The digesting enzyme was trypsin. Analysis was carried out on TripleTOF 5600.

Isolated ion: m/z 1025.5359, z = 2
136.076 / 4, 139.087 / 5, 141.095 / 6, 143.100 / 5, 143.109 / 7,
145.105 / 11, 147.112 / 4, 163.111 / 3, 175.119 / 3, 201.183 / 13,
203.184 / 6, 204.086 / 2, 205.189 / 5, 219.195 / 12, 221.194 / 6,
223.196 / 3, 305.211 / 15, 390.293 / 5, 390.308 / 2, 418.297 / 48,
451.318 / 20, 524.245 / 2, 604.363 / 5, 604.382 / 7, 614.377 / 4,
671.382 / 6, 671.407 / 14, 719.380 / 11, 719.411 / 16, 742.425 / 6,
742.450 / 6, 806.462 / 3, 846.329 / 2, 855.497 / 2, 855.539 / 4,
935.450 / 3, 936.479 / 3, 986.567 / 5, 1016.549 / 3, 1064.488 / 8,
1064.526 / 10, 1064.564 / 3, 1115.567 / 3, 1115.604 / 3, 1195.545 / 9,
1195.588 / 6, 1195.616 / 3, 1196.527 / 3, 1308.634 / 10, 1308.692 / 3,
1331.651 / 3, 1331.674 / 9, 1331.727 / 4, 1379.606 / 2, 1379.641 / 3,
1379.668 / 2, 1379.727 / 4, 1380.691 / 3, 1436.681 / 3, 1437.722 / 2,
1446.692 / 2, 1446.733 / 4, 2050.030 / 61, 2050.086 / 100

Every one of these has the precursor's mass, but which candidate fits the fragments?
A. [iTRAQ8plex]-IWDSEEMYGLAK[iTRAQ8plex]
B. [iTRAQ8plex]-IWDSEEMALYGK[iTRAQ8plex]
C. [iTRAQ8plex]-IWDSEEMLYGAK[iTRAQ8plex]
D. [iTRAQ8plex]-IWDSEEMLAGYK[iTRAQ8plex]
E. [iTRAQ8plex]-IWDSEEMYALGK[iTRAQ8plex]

Option: D; peptide: [iTRAQ8plex]-IWDSEEMLAGYK[iTRAQ8plex].

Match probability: 99%
Ions assigned: 136.076 is imm. Y, 305.211 is intact tag, 390.308 is a1, 418.297 is b1, 451.318 is y1, 604.382 is b2, 614.377 is y2, 671.407 is y3, 719.411 is b3, 742.450 is y4, 855.539 is y5, 986.567 is y6, 1016.549 is precursor-H2O++, 1064.526 is b6, 1115.604 is y7, 1195.545 is b7, 1308.634 is b8, 1331.674 is y9, 1379.668 is b9, 1436.681 is b10, 1446.692 is y10, 2050.086 is precursor